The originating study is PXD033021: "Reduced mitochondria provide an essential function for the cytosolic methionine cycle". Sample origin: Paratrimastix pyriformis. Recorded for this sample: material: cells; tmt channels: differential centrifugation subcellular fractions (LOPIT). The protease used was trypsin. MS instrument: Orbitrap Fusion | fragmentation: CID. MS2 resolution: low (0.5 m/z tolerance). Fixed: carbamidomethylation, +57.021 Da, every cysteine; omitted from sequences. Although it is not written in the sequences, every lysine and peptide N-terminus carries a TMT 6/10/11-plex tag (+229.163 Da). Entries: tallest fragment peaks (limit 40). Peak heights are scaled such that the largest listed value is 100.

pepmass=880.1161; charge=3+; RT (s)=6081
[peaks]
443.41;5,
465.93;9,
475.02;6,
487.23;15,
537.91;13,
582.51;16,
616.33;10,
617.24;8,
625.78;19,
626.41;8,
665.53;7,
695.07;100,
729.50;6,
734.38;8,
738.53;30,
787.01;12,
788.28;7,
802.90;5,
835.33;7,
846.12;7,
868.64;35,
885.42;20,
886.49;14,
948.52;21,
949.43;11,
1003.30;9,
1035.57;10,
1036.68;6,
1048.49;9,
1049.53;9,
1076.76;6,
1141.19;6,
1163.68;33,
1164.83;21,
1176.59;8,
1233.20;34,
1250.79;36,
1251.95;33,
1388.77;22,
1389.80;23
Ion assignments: y13++ 695.07; b10 1250.79; b14-H2O++ 868.64; b9 or y11 1163.68; b10 isotope 1251.95; y14++ or b12++ 738.53; y13 isotope 1389.80; y13 1388.77; b6 948.52; y9 885.42; y11++ 582.51; y5 487.23; y9 isotope 886.49; b13-H2O++ 787.01; b6 isotope 949.43; y6 616.33; b7 1035.57; b17-H2O++ 1003.30; y10 1048.49; b4 734.38; b5 835.33; y17++ 846.12; b11-H2O++ 665.53; y8 788.28; b18++ 1076.76; b7 isotope 1036.68; y9++ 443.41
Best match: TQFQTLSGASPQDYPTAEGAAIR (prob. 99%)
Mods: only the fixed ones | Mass error: +1.0 ppm | Explained intensity: 77% | Bond coverage: 11 of 22 | Protein: 5' nucleotidase family protein (PAPYR_9633, A0ABQ8U7V1) | Protein positions: 308-330 | Measured neutral mass: 2637.326 Da | Order not shown by the fragments: T1-Q4, G8-S10, P11-Q12, T16-A17, G19-R23